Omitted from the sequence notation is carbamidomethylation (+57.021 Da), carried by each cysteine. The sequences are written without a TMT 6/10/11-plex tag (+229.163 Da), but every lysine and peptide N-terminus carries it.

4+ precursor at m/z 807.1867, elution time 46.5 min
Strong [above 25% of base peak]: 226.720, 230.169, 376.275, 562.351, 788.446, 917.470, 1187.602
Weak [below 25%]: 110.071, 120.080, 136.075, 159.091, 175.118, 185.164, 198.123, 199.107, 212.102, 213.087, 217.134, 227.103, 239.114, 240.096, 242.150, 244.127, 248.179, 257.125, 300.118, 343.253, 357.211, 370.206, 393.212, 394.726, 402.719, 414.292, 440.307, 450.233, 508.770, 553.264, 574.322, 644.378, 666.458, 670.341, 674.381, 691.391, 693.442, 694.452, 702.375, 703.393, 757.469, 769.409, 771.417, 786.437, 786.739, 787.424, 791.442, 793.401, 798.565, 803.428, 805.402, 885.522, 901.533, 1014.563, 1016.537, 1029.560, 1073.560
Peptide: LACQTNVGNPDSTGLVVIQQLPEWK
Confidence: high
Also possible: none in contention
PTMs: only the fixed ones | Precursor error: -2.9 ppm | Explained intensity: 56% | Cleavages seen: 14 of 24 | Neutral mass: 3224.718 Da | Order not fixed by the main ion series: P10-Q20
Identified fragments:
y1 +K	376.275
y2 +W	562.351
y3 +E	691.391
y4 +P	788.446
y4++	394.726
y5 +L	901.533
b1 +L	343.253
b2 +A	414.292
b3 +C	574.322
b4 +Q	702.375
b5 +T	803.428
b6 +N	917.470
b7 +V	1016.537
b8 +G	1073.560
b9 +N	1187.602
y4-NH3	771.417
a4	674.381
internal PE-CO	199.107
internal NP	212.102
internal PD	213.087
internal PE	227.103
internal IQ	242.150
internal QQ	257.125
internal PDS	300.118
internal IQQ	370.206
immonium W	159.091
cleaved tag	230.169

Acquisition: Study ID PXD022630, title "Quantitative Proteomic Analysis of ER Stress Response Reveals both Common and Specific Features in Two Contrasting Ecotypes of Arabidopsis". Sampled organism(s): Arabidopsis thaliana. Conditions of this sample: material: whole seedlings. Enzyme: trypsin. Peptides were fragmented with HCD and the spectra were recorded on Q Exactive.